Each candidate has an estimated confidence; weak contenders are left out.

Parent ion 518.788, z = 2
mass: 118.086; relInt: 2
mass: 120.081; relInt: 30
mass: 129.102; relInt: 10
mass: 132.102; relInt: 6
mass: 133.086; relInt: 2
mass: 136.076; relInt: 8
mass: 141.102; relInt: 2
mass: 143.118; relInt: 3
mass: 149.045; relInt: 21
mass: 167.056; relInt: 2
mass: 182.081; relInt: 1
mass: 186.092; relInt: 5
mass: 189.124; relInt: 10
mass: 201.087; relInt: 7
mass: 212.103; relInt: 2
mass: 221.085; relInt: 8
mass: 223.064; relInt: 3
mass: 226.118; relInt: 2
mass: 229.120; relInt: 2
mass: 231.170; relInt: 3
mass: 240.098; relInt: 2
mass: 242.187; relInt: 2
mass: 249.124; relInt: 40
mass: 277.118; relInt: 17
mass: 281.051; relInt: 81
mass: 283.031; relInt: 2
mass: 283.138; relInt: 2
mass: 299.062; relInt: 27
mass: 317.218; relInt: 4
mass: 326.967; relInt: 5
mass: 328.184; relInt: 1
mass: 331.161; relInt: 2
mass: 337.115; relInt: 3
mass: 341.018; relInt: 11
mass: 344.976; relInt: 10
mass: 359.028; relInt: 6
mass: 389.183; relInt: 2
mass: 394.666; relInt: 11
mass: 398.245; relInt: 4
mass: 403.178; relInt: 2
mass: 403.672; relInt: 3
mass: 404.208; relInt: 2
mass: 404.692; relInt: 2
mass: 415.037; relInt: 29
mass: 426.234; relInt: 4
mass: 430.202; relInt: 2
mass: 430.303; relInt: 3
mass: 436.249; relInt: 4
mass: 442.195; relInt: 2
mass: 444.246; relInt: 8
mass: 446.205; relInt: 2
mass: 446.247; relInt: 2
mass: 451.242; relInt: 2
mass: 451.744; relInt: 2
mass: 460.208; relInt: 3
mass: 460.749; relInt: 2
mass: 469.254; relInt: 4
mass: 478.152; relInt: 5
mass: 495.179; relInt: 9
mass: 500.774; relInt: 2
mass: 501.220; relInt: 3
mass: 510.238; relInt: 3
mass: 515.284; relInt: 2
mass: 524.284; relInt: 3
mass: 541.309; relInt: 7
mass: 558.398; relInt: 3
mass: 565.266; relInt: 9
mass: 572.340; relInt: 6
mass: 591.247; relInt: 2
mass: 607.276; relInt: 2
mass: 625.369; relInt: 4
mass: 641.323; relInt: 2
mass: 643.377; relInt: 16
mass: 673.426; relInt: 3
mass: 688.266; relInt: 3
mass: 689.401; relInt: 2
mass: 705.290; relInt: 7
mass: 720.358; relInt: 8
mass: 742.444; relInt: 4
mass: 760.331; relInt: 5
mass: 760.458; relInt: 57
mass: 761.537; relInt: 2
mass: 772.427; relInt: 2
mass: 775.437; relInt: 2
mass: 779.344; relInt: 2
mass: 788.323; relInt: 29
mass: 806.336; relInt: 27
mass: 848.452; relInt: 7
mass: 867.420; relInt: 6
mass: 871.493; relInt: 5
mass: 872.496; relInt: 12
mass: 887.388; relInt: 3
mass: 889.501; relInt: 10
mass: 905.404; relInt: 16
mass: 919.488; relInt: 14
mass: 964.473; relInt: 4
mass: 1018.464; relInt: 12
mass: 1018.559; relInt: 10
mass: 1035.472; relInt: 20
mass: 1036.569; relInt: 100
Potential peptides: {"FESDKLKAV": 0.99}
Elemental formula: C47H77N11O15
Share of listed intensity explained: 38%
Backbone bonds with an ion: 8 of 8
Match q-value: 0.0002
Species: Homo sapiens
Precursor neutral mass: 1035.561 Da
Order not shown by the fragments: none
Marked peaks: y(1) 118.086, F immonium 120.081, y(2) 189.124, a(2) 249.124, b(2) 277.118, y(3) 317.218, int(SDK) 331.161, y(4) 430.303, y(8)-18^2 436.249, int(SDKL) 444.246, b(8)-18^2 451.242, int(ESDK) 460.208, y(5) 558.398, b(5) 607.276, y(6) 673.426, b(6) 720.358, y(7)-18 742.444, y(7) 760.458, b(7) 848.452, y(8)-18 871.493, y(8) 889.501, b(8) 919.488, p 1036.569

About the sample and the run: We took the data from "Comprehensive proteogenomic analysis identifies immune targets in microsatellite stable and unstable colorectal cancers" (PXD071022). The sample was sourced from Homo sapiens. Recorded for this sample: material: primary tumor tissue (large intestine); clinical group: mucinous adenocarcinoma; extract: HLA class I peptides (W6/32 immunoprecipitation). The peptides under study were measured in the absence of a protease digestion step. Spectrometer: Orbitrap Ascend.